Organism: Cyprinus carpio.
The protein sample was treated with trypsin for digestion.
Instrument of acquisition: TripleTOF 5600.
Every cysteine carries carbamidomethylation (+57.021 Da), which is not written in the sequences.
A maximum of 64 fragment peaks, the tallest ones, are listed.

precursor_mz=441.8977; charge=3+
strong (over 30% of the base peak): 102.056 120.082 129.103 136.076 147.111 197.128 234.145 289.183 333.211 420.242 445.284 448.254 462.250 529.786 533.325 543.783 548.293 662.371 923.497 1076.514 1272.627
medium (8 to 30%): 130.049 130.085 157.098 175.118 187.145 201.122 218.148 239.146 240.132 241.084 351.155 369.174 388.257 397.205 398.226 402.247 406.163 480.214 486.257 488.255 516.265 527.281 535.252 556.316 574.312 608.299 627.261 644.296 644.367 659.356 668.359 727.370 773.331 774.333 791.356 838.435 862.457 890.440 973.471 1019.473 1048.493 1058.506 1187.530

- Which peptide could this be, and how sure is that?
  - QKEFEELSVSK: very high, 99%

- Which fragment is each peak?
  102.056: E immonium
120.082: F immonium
129.103: y1-18
130.085: y1-17
147.111: y1
234.145: y2
239.146: b2-18
240.132: b2-17
333.211: y3
369.174: b3-17
420.242: y4
533.325: y5
644.296: b5-18
644.367: y6-18
662.371: y6
773.331: b6-18
774.333: b6-17
791.356: b6
973.471: b8-18

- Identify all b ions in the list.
  b6.